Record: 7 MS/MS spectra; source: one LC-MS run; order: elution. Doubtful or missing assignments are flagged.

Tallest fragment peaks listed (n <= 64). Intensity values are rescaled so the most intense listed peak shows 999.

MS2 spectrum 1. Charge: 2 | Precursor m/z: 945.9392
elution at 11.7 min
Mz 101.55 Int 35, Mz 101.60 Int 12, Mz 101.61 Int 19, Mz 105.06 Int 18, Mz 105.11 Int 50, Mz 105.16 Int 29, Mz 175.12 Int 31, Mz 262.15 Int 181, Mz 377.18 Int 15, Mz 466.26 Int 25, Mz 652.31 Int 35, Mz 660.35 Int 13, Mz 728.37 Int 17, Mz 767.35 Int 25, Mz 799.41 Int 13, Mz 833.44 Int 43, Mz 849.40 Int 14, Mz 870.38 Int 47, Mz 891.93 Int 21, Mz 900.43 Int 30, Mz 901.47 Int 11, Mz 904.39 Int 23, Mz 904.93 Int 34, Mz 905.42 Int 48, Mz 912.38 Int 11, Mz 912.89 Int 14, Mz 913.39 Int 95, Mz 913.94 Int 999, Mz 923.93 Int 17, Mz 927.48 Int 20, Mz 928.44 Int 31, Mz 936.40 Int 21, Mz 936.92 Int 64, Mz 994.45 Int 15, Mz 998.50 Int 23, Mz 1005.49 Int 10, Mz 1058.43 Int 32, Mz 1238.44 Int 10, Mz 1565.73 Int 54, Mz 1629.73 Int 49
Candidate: GHTAM[Oxidation]SERGDLTLEDSR
ID confidence: 90%
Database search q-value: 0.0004
Protein: Alcohol dehydrogenase, iron-containing (DVU_2201, Q729Z6)
Position in protein: 362-378
Protein's organism: Nitratidesulfovibrio vulgaris
Neutral mass: 1889.864 Da
Marked peaks:
  175.12 y1
  262.15 y2
  377.18 y3
  833.44 y7
  1005.49 y9
  1058.43 b10
  1629.73 b15
  1565.73 b15-CH4SO
  913.94 prec-CH4SO^2+

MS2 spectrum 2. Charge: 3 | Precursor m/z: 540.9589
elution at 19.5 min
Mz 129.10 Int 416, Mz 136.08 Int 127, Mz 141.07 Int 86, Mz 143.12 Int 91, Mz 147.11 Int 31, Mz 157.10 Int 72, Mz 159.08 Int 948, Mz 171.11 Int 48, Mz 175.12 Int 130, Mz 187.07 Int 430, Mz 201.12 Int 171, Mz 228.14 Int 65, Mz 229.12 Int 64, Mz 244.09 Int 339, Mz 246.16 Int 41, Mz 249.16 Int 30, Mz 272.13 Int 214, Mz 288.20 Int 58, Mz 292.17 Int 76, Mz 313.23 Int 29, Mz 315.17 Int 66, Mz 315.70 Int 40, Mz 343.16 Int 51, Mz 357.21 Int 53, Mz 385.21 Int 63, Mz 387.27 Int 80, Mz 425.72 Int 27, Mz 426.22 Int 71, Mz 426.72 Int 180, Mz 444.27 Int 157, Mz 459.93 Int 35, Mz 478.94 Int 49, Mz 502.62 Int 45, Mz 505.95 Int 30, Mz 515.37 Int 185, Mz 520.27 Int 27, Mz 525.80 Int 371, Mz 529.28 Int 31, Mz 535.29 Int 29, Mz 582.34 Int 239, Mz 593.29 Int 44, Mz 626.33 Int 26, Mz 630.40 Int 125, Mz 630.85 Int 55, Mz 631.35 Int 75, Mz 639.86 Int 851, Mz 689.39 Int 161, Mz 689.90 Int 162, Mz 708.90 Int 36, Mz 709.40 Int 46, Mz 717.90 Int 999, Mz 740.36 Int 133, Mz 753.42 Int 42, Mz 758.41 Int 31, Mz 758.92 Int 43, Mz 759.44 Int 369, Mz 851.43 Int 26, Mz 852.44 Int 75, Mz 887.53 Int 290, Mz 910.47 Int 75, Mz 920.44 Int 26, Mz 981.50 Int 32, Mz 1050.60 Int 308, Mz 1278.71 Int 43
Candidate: DAGVDIYKEDKVIR
ID confidence: 99%
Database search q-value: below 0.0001
Protein: Phosphoribosylformylglycinamidine cyclo-ligase (purM, Q6LXU3)
Position in protein: 6-19
Protein's organism: Methanococcus maripaludis
Neutral mass: 1619.855 Da
Marked peaks:
  175.12 y1
  288.20 y2
  387.27 y3
  515.37 y4
  630.40 y5
  315.70 y5^2+
  759.44 y6
  887.53 y7
  444.27 y7^2+
  1050.60 y8
  525.80 y8^2+
  582.34 y9^2+
  1278.71 y10
  639.86 y10^2+
  689.39 y11^2+
  459.93 y11^3+
  717.90 y12^2+
  478.94 y12^3+
  753.42 y13^2+
  502.62 y13^3+
  187.07 b2
  244.09 b3
  343.16 b4
  630.85 y10-H2O^2+
  631.35 y10-NH3^2+
  708.90 y12-H2O^2+
  159.08 a2
  315.17 a4
  129.10 int. GV-CO
  157.10 int. GV
  201.12 int. DI-CO
  228.14 int. AGV
  229.12 int. DI
  272.13 int. GVD
  292.17 int. YK
  385.21 int. GVDI
  520.27 int. DIYK
  136.08 immonium Y
  689.90 y11^2+ M+1
  709.40 y12-H2O^2+ M+1

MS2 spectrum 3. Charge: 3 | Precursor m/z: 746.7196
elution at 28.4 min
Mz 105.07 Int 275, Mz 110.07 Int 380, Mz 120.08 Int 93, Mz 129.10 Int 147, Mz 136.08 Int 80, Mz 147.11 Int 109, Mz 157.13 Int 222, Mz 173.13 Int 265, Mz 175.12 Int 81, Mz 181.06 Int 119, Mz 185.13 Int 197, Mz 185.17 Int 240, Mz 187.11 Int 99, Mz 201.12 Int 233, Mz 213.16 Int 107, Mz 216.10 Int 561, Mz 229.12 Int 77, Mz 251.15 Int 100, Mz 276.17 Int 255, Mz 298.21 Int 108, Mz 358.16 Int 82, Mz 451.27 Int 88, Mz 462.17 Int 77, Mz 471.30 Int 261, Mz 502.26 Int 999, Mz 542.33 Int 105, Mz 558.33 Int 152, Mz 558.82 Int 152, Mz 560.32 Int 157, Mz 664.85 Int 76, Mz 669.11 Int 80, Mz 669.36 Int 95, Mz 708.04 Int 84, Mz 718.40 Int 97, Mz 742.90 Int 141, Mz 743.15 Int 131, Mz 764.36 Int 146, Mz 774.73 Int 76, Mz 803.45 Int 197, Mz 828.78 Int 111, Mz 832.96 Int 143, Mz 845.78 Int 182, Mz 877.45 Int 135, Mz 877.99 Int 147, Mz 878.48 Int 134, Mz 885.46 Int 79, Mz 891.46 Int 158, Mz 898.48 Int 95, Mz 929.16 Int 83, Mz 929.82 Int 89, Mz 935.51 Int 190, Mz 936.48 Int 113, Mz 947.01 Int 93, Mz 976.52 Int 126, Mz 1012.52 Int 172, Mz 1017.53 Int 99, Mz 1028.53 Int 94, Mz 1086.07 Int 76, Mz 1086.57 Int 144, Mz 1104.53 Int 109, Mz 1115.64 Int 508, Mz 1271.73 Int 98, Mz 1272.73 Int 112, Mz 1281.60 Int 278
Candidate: SQMDLGTAYGVPSEKEITLAK
ID confidence: 90%
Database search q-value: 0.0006
Protein: Glutamate-1-semialdehyde 2,1-aminomutase (hemL, Q6M0P5)
Position in protein: 80-100
Protein's organism: Methanococcus maripaludis
Neutral mass: 2237.137 Da
Marked peaks:
  147.11 y1
  1115.64 y10
  558.33 y10^2+
  1271.73 y12
  216.10 b2
  462.17 b4
  129.10 y1-H2O
  201.12 y2-NH3
  136.08 immonium Y
  558.82 y10^2+ M+1
  1272.73 y12 M+1
Further peaks fit a co-eluting peptide: SLLHTLAENHDFKRPHIVIFDPETR [z=4] - y1 175.12, y2 276.17, b4 451.27, y4 502.26, y6 764.36, y7 877.45, y8 976.52

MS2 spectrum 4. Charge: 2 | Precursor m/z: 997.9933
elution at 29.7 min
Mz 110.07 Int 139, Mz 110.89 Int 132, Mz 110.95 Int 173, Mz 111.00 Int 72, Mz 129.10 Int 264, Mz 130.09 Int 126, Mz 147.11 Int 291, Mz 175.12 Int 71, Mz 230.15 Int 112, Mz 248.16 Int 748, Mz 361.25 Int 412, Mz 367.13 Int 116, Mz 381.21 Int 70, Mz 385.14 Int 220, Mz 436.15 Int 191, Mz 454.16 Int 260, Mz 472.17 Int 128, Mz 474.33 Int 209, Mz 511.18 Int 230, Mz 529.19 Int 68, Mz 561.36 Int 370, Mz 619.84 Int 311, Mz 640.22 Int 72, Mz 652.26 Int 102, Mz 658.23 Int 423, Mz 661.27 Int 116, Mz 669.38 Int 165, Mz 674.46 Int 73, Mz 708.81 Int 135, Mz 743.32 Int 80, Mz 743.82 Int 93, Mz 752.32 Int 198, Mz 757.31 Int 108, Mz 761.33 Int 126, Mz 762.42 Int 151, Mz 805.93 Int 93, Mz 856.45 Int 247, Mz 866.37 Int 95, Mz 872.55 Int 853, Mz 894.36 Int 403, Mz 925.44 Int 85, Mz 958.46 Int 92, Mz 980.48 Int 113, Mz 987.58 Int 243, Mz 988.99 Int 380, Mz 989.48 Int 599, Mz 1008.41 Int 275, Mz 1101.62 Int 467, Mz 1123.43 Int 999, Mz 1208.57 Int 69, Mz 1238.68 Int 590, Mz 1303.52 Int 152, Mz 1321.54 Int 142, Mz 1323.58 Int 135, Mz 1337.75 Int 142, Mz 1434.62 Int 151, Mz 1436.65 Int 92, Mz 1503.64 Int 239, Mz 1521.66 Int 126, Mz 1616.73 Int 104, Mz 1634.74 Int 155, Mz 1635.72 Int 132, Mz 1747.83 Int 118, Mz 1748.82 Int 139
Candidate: [Gln->pyro-Glu]-QGDTSGEVHNDPTLSLLTK
ID confidence: 99%
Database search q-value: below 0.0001
Protein: Delta-aminolevulinic acid dehydratase (hemB, Q72DS3)
Position in protein: 136-154
Protein's organism: Nitratidesulfovibrio vulgaris
Neutral mass: 1993.972 Da
Marked peaks:
  147.11 y1
  248.16 y2
  361.25 y3
  474.33 y4
  561.36 y5
  674.46 y6
  872.55 y8
  987.58 y9
  1101.62 y10
  1238.68 y11
  619.84 y11^2+
  1337.75 y12
  669.38 y12^2+
  762.42 y14^2+
  805.93 y15^2+
  856.45 y16^2+
  385.14 b4
  472.17 b5
  529.19 b6
  658.23 b7
  757.31 b8
  894.36 b9
  1008.41 b10
  1123.43 b11
  1321.54 b13
  661.27 b13^2+
  1434.62 b14
  1521.66 b15
  761.33 b15^2+
  1634.74 b16
  1747.83 b17
  129.10 y1-H2O
  130.09 y1-NH3
  230.15 y2-H2O
  454.16 b5-H2O
  511.18 b6-H2O
  640.22 b7-H2O
  1303.52 b13-H2O
  652.26 b13-H2O^2+
  708.81 b14-H2O^2+
  1503.64 b15-H2O
  752.32 b15-H2O^2+
  1616.73 b16-H2O
  866.37 a9
  988.99 prec-H2O^2+
  989.48 prec-NH3^2+
  110.07 immonium H
  1748.82 b17 M+1

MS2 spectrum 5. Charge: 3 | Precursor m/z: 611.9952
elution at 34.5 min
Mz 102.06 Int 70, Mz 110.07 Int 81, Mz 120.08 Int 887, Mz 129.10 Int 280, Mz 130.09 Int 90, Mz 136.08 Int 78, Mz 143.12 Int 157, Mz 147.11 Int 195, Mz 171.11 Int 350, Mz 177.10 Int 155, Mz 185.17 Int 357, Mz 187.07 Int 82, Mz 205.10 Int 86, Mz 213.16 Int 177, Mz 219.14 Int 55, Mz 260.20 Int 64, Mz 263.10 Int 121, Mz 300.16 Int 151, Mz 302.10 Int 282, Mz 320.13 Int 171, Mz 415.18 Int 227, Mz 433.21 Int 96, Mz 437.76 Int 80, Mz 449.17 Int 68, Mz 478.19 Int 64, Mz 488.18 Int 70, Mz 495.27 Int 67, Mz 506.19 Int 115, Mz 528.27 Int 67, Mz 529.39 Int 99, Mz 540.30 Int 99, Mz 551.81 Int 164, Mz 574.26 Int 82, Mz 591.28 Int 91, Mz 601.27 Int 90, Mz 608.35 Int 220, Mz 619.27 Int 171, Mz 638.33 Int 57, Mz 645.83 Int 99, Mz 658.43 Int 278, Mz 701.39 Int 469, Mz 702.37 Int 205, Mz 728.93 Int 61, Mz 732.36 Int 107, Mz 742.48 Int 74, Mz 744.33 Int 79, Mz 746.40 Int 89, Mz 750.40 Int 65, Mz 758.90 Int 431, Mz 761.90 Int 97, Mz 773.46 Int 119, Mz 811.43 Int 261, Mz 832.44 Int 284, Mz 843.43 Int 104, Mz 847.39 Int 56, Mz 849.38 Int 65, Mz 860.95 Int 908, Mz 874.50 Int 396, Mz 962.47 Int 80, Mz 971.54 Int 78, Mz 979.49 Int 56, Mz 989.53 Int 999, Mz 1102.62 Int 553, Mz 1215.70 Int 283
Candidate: IGFDGELIDTDERLLK
ID confidence: 99%
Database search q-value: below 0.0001
Protein: Outer membrane protein assembly factor BamA (bamA, Q729H8)
Position in protein: 306-321
Protein's organism: Nitratidesulfovibrio vulgaris
Neutral mass: 1832.964 Da
Marked peaks:
  147.11 y1
  260.20 y2
  529.39 y4
  658.43 y5
  773.46 y6
  874.50 y7
  437.76 y7^2+
  989.53 y8
  495.27 y8^2+
  1102.62 y9
  551.81 y9^2+
  1215.70 y10
  608.35 y10^2+
  701.39 y12^2+
  758.90 y13^2+
  832.44 y14^2+
  860.95 y15^2+
  171.11 b2
  433.21 b4
  619.27 b6
  732.36 b7
  129.10 y1-H2O
  130.09 y1-NH3
  143.12 a2
  591.28 a6
  177.10 int. GF-CO
  187.07 int. GE
  205.10 int. GF
  263.10 int. FD
  300.16 int. GEL
  302.10 int. DGE
  320.13 int. GFD
  415.18 int. DGEL
  449.17 int. FDGE
  102.06 immonium E
  120.08 immonium F

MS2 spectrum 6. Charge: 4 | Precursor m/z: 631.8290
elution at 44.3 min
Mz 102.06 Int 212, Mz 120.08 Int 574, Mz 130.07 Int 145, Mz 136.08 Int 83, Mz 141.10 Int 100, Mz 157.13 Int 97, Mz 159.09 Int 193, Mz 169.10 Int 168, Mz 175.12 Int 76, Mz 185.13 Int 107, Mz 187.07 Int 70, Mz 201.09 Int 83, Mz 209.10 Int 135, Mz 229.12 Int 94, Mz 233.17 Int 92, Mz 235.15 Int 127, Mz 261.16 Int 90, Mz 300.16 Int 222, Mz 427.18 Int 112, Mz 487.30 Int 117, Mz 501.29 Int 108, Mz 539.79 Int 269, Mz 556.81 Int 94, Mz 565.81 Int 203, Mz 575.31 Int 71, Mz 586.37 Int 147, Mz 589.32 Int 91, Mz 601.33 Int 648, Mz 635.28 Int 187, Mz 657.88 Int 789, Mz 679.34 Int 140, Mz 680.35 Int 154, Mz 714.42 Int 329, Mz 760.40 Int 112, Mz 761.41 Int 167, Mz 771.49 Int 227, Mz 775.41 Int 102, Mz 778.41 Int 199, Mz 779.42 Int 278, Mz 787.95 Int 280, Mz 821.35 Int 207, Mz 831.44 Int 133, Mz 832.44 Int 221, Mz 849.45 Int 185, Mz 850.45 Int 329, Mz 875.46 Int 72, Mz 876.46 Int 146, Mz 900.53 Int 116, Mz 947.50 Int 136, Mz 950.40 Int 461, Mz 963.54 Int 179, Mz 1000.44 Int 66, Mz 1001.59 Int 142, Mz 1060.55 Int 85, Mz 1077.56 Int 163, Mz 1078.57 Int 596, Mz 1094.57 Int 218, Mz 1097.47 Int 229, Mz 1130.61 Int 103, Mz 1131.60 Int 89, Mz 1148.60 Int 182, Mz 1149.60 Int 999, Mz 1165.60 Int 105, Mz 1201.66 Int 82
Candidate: AHPDVDWEFLLAETEGKVAQLR
ID confidence: 99%
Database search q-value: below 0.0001
Protein: Metallo-beta-lactamase family protein (DVU_1530, Q72BV4)
Position in protein: 480-501
Protein's organism: Nitratidesulfovibrio vulgaris
Neutral mass: 2523.287 Da
Marked peaks:
  175.12 y1
  487.30 y4
  586.37 y5
  771.49 y7
  900.53 y8
  501.29 y9^2+
  1130.61 y10
  565.81 y10^2+
  1201.66 y11
  601.33 y11^2+
  657.88 y12^2+
  714.42 y13^2+
  787.95 y14^2+
  209.10 b2
  635.28 b6
  821.35 b7
  950.40 b8
  1097.47 b9
  556.81 y10-H2O^2+
  1149.60 y20-H2O^2+
  157.13 int. LA-CO
  185.13 int. LA
  187.07 int. EG
  201.09 int. AE
  233.17 int. FL-CO
  261.16 int. FL
  427.18 int. PDVD
  102.06 immonium E
  120.08 immonium F
  159.09 immonium W

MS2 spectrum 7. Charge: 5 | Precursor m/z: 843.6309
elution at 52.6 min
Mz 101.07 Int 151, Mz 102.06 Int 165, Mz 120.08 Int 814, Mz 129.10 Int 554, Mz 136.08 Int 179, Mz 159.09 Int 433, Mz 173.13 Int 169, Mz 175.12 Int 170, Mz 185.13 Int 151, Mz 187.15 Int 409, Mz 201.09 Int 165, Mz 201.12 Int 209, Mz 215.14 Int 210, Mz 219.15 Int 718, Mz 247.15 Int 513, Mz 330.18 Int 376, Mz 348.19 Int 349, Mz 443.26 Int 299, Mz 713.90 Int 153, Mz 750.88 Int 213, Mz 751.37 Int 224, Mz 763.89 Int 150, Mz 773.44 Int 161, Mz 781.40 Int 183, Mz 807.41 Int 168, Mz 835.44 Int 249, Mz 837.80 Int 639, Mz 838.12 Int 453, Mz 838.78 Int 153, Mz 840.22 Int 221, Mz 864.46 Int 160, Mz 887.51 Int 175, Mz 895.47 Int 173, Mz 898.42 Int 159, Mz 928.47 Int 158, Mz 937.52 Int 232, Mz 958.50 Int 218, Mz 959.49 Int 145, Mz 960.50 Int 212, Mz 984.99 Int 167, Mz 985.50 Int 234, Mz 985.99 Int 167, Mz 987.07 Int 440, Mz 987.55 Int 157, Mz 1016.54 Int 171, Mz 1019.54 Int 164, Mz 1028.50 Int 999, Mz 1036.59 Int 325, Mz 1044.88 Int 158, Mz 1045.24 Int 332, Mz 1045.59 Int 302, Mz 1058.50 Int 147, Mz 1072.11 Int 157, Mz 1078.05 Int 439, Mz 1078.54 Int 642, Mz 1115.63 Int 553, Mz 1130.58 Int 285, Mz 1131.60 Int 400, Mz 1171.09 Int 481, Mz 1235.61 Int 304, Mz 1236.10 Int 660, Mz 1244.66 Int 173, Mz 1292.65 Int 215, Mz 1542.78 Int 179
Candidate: VFTIGSFSAHAGQSQILEWVSAFAHPQMEVFLVHGEEK
ID confidence: 60%
Neutral mass: 4213.118 Da
Marked peaks:
  958.50 y8
  1542.78 y13
  984.99 y17^2+
  1028.50 y18^2+
  1078.05 y19^2+
  1171.09 y20^2+
  1235.61 y21^2+
  247.15 b2
  348.19 b3
  129.10 y1-H2O
  330.18 b3-H2O
  750.88 b15-H2O^2+
  751.37 b15-NH3^2+
  807.41 b16-H2O^2+
  864.46 b17-NH3^2+
  928.47 b18-H2O^2+
  219.15 a2
  840.22 prec-NH3^5+
  101.07 immonium Q
  102.06 immonium E
  120.08 immonium F
  159.09 immonium W
  985.50 y17^2+ M+1
  1236.10 y21^2+ M+1

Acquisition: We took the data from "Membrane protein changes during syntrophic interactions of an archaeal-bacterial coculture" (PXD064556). Organisms in this study: Nitratidesulfovibrio vulgaris str. Hildenborough and Methanococcus maripaludis S2. Conditions of this sample: material: whole cells; medium: CCMA medium, anaerobic, 37 °C; time: stationary phase. The digest was prepared with trypsin. Note that the data were acquired on Orbitrap Exploris 480 with HCD fragmentation.